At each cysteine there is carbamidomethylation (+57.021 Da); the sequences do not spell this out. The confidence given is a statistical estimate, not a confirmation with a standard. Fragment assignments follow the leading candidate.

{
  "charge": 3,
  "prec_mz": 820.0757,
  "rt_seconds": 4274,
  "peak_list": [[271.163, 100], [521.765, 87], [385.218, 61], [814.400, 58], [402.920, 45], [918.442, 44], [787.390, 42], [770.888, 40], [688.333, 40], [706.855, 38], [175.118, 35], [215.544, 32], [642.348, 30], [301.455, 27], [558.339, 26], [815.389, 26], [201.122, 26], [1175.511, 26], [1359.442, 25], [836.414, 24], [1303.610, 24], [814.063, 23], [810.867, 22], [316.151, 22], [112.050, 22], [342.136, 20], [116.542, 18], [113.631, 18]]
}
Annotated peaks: y1 +R at 175.118, y5 at 688.333, y7 +MV at 918.442, y10 +QEQ at 1303.610, b4 2+ at 271.163, b6 2+ +VE at 385.218, b9 2+ +GSE at 521.765, b12 2+ +LQE at 706.855, b13 2+ +Q at 770.888, b14 2+ +M at 836.414, parent-H2O 3+ at 814.063, parent-NH3 3+ at 814.400
Ranked matches:
#1 RRLDVEGSELQEQMVEQQQR, probability 99%
Monoisotopic mass: 2457.2030 Da
Error: +0.9 ppm
Intensity explained: 57%
Cleavages seen: 9 of 19
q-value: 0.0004
Precursor neutral mass: 2457.205 Da
Residues the ladder does not order: R1-D4, V5-E6, G7-E9, Q11-E12, E16-Q19

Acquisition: This sample is of Sus scrofa domesticus origin. Proteins were subjected to digestion with trypsin. Instrument: Q Exactive HF (fragmentation by HCD).